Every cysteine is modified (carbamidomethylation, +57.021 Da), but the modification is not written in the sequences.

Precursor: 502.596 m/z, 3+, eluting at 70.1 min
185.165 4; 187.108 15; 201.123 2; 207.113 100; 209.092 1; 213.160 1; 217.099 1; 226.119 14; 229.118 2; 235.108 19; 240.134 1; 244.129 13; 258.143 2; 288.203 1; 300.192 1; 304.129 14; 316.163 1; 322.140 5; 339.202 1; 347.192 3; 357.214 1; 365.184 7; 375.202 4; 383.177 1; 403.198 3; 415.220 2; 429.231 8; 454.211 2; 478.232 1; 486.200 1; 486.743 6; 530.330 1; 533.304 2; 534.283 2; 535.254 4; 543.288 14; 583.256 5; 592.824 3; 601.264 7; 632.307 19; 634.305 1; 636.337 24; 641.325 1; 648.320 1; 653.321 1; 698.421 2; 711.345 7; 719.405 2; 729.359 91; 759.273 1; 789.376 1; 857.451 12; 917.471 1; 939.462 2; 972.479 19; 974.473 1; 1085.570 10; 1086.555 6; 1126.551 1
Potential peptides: {"SFSVIDKPPGMAEK": "99%"}
Theoretical neutral mass: 1504.7596 Da | Residues the ladder does not order: S1-F2, A12-K14
Explained peaks: 185.165 [VI-CO internal], 187.108 [SV internal], 201.123 [ID-CO internal], 207.113 [a2], 213.160 [VI internal], 217.099 [b2-H2O], 229.118 [ID internal], 235.108 [b2], 244.129 [DK internal], 258.143 [y2-H2O], 300.192 [SVI internal], 304.129 [b3-H2O], 322.140 [b3], 347.192 [y3], 357.214 [IDK internal], 365.184 [y7 2+], 383.177 [PPGM internal], 403.198 [b4-H2O], 415.220 [SVID internal], 429.231 [y8 2+], 454.211 [PPGMA internal], 478.232 [y4], 486.200 [PGMAE internal], 486.743 [y9 2+], 535.254 [y5], 543.288 [y10 2+], 583.256 [PPGMAE internal], 592.824 [y11 2+], 632.307 [y6], 636.337 [y12 2+], 711.345 [y7-H2O], 729.359 [y7], 857.451 [y8], 972.479 [y9], 1085.570 [y10]

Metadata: Biological source: Homo sapiens. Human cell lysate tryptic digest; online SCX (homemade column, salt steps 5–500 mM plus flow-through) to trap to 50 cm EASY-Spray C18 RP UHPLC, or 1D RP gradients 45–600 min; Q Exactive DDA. Recorded for this sample: run type: fraction series; material: cell lysate tryptic digest; method: 2D SCX-RP UHPLC-MS/MS, long gradients; fraction: SCX 50 mM salt step. Peptides were fragmented with HCD.